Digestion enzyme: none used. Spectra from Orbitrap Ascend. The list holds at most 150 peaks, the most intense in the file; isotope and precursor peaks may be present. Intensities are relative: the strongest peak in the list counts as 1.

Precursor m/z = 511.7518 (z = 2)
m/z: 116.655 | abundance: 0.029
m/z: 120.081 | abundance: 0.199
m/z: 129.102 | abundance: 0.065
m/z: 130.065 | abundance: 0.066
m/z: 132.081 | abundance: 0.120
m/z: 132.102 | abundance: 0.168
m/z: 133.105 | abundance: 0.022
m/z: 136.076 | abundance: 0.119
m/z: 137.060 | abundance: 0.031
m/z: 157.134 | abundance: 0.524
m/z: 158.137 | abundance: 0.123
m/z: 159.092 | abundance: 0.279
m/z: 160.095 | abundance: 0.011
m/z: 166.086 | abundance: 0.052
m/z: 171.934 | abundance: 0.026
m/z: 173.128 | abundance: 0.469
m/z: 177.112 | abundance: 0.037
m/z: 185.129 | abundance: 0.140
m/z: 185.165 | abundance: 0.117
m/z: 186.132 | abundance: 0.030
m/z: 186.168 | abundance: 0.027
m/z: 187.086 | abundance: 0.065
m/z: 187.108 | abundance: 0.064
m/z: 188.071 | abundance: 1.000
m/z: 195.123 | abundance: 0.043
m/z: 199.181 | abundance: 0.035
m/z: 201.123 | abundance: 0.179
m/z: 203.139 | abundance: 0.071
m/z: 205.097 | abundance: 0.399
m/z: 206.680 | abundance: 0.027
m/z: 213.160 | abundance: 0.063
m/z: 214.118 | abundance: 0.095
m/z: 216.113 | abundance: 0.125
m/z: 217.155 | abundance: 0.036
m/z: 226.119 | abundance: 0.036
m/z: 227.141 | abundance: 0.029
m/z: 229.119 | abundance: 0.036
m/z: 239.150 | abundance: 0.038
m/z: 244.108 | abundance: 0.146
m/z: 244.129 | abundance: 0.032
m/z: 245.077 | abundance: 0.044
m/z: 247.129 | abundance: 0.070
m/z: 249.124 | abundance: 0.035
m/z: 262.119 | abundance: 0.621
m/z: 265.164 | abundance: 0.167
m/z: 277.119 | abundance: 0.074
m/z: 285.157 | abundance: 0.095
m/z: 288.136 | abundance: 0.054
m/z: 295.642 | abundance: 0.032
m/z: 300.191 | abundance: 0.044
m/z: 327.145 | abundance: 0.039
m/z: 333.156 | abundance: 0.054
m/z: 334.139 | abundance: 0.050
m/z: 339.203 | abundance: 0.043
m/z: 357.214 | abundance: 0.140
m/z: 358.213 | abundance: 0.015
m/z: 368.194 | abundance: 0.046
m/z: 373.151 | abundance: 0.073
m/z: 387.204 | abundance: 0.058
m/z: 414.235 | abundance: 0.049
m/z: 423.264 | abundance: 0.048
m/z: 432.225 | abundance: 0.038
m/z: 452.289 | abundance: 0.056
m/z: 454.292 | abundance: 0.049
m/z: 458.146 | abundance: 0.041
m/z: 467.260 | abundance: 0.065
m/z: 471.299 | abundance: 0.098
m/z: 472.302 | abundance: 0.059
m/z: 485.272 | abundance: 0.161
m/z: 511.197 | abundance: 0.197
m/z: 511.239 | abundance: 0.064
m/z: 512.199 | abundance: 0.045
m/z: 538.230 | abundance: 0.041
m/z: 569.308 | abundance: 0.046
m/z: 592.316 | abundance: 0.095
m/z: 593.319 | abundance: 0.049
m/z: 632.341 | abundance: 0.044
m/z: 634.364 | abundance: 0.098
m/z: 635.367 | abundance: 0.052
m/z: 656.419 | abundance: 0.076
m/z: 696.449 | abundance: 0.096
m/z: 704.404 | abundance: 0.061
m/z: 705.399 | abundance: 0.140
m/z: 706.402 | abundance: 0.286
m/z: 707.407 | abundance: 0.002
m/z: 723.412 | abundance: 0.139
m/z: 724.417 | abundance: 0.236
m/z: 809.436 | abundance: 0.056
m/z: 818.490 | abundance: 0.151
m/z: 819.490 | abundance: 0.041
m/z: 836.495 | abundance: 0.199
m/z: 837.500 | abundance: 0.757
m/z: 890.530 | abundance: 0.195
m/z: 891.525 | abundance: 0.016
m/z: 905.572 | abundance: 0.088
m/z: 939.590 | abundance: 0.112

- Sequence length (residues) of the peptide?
  Length: 9 residues.

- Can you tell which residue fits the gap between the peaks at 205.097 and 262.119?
  Observed difference: 57.022. Matching residue: glycine (G). Residue mass: 57.021.

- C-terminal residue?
  Tryptophan, written W.

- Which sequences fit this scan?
  TVVNAFEGW (near certain)

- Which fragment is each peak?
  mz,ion
120.08,imm F
159.09,imm W
160.10,imm W iso1
173.13,a2
187.09,y1-H2O
201.12,b2
205.10,y1
244.11,y2-H2O
262.12,y2
285.16,int. VNA
300.19,b3
333.16,int. NAF
334.14,int. FEG
373.15,y3-H2O
414.24,b4
432.23,int. VNAF
467.26,b5-H2O
485.27,b5
538.23,y4
632.34,b6